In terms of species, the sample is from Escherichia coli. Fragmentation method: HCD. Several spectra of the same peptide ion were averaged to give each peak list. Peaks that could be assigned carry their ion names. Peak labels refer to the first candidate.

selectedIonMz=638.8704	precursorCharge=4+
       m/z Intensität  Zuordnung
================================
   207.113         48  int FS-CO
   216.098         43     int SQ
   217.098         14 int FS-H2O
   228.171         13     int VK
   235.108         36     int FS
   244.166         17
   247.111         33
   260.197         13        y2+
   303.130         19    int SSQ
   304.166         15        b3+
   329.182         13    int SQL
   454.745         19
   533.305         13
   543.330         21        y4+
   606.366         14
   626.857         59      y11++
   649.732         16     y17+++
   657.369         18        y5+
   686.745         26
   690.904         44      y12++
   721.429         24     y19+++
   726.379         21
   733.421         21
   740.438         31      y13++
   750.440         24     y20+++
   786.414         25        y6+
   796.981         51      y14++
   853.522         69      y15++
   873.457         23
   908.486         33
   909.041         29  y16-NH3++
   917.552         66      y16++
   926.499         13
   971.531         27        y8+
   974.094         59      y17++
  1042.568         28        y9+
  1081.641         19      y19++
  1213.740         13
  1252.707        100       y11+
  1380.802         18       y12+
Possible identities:
1. GVFSSQLQLLVKPIAGKENPWIK (prob. 0.99)
Mods: none
Molecular formula: C120H194N30O31
Share of listed intensity explained: 79%
Source protein: Protein YdgA (ydgA, P77804)
Residues: 63-85
Species: Escherichia coli
Stretches of unproven order: G1-F3, S5-Q6, P13-I14, G16-K17, P20-W21, I22-K23